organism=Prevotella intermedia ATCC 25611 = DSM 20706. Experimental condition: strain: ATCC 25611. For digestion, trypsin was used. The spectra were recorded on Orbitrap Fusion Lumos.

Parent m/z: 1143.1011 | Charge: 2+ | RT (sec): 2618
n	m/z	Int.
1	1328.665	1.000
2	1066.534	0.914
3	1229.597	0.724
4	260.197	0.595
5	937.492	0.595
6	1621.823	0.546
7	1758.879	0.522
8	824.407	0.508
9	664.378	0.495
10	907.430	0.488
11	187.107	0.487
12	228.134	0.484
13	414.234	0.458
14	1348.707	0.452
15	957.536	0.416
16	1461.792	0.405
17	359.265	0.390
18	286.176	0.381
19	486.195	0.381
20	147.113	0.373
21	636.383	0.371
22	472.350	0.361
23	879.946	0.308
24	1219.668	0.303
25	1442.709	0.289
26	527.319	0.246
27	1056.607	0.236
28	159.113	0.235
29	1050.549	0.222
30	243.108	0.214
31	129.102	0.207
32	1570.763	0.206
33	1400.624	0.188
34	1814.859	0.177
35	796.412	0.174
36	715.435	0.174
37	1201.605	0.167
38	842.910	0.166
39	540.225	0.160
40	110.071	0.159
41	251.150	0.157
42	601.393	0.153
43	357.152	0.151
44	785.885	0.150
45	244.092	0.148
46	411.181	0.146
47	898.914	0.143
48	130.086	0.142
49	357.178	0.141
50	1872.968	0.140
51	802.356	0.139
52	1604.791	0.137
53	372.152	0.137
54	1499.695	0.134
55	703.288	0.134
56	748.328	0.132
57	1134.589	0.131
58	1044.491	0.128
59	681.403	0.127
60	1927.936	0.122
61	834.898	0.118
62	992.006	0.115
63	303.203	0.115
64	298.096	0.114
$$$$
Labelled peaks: 147.113 -> y1, 260.197 -> y2, 359.265 -> y3, 472.350 -> y4, 601.393 -> y5, 715.435 -> y6, 957.536 -> y8, 1056.607 -> y9, 1219.668 -> y10, 1348.707 -> y11, 1461.792 -> y12, 1621.823 -> y13, 1758.879 -> y14, 879.946 -> y14++, 187.107 -> b2, 286.176 -> b3, 414.234 -> b4, 527.319 -> b5, 664.378 -> b6, 824.407 -> b7, 937.492 -> b8, 1066.534 -> b9, 1229.597 -> b10, 1328.665 -> b11, 1442.709 -> b12, 1570.763 -> b13, 785.885 -> b13++, 842.910 -> b14++, 907.430 -> b15++, 129.102 -> y1-H2O, 130.086 -> y1-NH3, 1604.791 -> y13-NH3, 992.006 -> y16-NH3++, 898.914 -> b15-NH3++, 159.113 -> a2, 636.383 -> a6, 796.412 -> a7, 1201.605 -> a10, 1134.589 -> parent-NH3++, 228.134 -> int(VQ), 243.108 -> int(NQ), 244.092 -> int(NE), 251.150 -> int(LH), 298.096 -> int(HC(cam)), 357.152 -> int(NQN), 357.178 -> int(NEL), 372.152 -> int(QNE), 411.181 -> int(LHC(cam)), 486.195 -> int(NQNE), 540.225 -> int(HC(cam)LE), 110.071 -> imm. H
Putative IDs: {"SVVQLHC(cam)LEYVNQNELVLK": "99%"}
Modified residues: carbamidomethylation on C7 | Chemical formula: C101H165N27O31S | Theoretical neutral mass: 2284.1886 Da | Intensity explained: 90% | Bond coverage: 17 of 18 | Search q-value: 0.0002 | Neutral mass: 2284.188 Da | Residues the ladder does not order: S1-V2